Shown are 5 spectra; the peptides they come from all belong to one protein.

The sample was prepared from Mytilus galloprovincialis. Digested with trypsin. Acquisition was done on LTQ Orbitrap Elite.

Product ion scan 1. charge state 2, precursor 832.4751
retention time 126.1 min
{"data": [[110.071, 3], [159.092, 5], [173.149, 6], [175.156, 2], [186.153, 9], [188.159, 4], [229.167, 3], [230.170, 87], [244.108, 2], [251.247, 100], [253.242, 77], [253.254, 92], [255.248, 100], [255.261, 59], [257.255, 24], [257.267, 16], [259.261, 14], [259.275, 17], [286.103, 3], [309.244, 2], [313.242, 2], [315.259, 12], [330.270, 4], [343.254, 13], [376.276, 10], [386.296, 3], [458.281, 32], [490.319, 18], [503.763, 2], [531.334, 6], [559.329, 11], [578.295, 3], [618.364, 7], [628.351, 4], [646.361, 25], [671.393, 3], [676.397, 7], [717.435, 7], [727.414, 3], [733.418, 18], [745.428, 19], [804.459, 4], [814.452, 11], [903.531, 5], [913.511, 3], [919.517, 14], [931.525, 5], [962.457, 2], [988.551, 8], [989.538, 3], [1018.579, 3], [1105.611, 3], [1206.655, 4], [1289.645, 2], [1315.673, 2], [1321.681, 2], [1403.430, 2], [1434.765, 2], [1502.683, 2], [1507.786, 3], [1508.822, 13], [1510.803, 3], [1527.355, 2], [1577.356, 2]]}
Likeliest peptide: (tmt)-LDTSVSVGWNK(tmt)
P(correct): 99%
Other contenders: -
Matched peaks:
mz,ion
376.276,y1+
490.319,y2+
676.397,y3+
733.418,y4+
919.517,y6+
1018.579,y7+
1105.611,y8+
343.254,b1+
458.281,b2+
559.329,b3+
646.361,b4+
745.428,b5+
931.525,b7+
988.551,b8+
628.351,b4-H2O+
727.414,b5-H2O+
814.452,b6-H2O+
913.511,b7-H2O+
315.259,a1+
531.334,a3+
618.364,a4+
717.435,a5+
903.531,a7+
159.092,imm. W
230.170,intact tag

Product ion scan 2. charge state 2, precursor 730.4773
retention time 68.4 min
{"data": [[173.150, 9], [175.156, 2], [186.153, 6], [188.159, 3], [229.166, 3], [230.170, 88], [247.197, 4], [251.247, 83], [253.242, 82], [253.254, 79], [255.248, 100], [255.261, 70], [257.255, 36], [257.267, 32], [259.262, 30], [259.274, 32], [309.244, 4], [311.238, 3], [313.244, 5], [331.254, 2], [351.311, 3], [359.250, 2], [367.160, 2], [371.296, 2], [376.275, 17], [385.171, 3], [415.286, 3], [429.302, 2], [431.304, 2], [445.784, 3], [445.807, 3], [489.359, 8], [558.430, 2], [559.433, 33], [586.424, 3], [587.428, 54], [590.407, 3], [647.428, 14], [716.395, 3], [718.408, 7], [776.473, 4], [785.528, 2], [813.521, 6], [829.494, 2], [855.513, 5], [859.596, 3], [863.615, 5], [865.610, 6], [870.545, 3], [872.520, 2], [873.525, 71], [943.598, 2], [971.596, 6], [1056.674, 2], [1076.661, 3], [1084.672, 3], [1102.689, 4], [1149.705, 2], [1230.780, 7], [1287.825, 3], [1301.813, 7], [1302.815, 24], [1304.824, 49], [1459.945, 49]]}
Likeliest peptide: (tmt)-K(tmt)PEGTLK(tmt)
P(correct): 99%
Other contenders: -
Matched peaks:
mz,ion
376.275,y1+
489.359,y2+
590.407,y3+
647.428,y4+
776.473,y5+
873.525,y6+
587.428,b1+
813.521,b3+
870.545,b4+
971.596,b5+
1084.672,b6+
359.250,y1-NH3+
855.513,y6-H2O+
559.433,a1+
785.528,a3+
943.598,a5+
1056.674,a6+
1459.945,p+
385.171,int PEGT
230.170,intact tag

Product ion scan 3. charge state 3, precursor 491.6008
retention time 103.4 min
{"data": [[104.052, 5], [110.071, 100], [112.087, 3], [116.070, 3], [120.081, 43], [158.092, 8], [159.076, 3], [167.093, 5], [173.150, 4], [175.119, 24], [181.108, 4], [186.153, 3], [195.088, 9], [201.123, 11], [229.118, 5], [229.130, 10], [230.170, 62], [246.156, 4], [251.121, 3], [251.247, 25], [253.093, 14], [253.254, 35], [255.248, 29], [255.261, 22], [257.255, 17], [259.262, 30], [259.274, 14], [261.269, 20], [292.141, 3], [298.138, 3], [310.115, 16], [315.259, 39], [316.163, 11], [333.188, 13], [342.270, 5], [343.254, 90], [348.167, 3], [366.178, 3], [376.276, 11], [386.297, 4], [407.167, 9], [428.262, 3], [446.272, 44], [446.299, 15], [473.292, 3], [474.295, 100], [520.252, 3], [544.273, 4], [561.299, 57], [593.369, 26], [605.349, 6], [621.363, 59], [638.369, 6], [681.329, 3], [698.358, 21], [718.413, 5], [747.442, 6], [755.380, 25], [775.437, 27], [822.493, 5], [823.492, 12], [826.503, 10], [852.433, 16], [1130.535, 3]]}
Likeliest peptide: (tmt)-IMFPGHDLSAR
P(correct): 99%
Other contenders: -
Matched peaks:
mz,ion
175.119,y1+
246.156,y2+
333.188,y3+
446.272,y4+
561.299,y5+
698.358,y6+
755.380,y7+
852.433,y8+
1130.535,y10+
343.254,b1+
474.295,b2+
621.363,b3+
718.413,b4+
775.437,b5+
158.092,y1-NH3+
229.130,y2-NH3+
316.163,y3-NH3+
428.262,y4-H2O+
544.273,y5-NH3+
681.329,y6-NH3+
315.259,a1+
446.299,a2+
593.369,a3+
747.442,a5+
159.076,int SA
167.093,int GH-CO
195.088,int GH
201.123,int LS
229.118,int DL
253.093,int HD
292.141,int PGH
310.115,int GHD
366.178,int HDL
407.167,int PGHD
520.252,int PGHDL
104.052,imm. M
110.071,imm. H
112.087,imm. R-NH3
120.081,imm. F
230.170,intact tag

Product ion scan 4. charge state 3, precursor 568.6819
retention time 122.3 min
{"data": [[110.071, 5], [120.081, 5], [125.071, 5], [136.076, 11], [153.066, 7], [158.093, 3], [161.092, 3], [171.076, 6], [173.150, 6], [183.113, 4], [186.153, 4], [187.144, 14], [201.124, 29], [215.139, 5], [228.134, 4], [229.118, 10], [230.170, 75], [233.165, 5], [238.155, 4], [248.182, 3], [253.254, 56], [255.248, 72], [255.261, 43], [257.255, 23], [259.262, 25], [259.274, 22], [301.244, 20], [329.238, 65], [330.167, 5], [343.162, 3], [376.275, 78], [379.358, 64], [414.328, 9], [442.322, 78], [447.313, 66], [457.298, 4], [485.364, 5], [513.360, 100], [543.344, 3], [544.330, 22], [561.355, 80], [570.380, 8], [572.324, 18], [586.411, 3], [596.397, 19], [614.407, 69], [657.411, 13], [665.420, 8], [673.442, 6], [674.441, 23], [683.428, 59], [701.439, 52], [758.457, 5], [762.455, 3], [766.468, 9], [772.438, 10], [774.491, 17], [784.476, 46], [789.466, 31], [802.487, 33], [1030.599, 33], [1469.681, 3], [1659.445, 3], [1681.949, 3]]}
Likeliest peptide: (tmt)-VIATSTIDLNAK(tmt)
P(correct): 99%
Other contenders: -
Matched peaks:
mz,ion
376.275,y1+
447.313,y2+
561.355,y3+
674.441,y4+
789.466,y5+
329.238,b1+
442.322,b2+
513.360,b3+
614.407,b4+
701.439,b5+
802.487,b6+
1030.599,b8+
543.344,y3-H2O+
544.330,y3-NH3+
657.411,y4-NH3+
772.438,y5-NH3+
596.397,b4-H2O+
683.428,b5-H2O+
784.476,b6-H2O+
301.244,a1+
414.328,a2+
485.364,a3+
586.411,a4+
673.442,a5+
774.491,a6+
187.144,int TI-CO
201.124,int ID-CO
215.139,int TI
228.134,int LN
229.118,int ID
330.167,int TID
343.162,int DLN
230.170,intact tag

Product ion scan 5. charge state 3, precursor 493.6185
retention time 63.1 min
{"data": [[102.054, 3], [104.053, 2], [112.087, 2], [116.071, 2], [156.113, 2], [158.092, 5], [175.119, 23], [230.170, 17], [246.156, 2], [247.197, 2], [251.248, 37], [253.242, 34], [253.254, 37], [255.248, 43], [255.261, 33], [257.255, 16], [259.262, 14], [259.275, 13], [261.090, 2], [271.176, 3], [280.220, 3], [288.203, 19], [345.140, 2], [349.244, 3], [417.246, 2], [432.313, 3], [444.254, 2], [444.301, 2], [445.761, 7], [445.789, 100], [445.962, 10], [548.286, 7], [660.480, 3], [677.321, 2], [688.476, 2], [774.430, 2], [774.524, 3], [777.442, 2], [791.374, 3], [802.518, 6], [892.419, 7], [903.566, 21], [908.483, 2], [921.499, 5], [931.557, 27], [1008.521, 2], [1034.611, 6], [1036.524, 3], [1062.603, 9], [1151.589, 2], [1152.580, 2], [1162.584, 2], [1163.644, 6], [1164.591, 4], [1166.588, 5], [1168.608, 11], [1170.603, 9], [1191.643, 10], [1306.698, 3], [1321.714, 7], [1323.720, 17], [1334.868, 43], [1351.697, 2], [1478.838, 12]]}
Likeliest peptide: (tmt)-K(tmt)TNEMEIR
P(correct): 99%
Other contenders: -
Matched peaks:
mz,ion
175.119,y1+
288.203,y2+
417.246,y3+
548.286,y4+
791.374,y6+
892.419,y7+
688.476,b2+
802.518,b3+
931.557,b4+
1062.603,b5+
1191.643,b6+
158.092,y1-NH3+
271.176,y2-NH3+
660.480,a2+
774.524,a3+
903.566,a4+
1034.611,a5+
1163.644,a6+
1478.838,p+
102.054,imm. E
104.053,imm. M
112.087,imm. R-NH3
230.170,intact tag

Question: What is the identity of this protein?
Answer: Vitellogenin domain-containing protein (MGAL_10B068583, A0A8B6DJL7).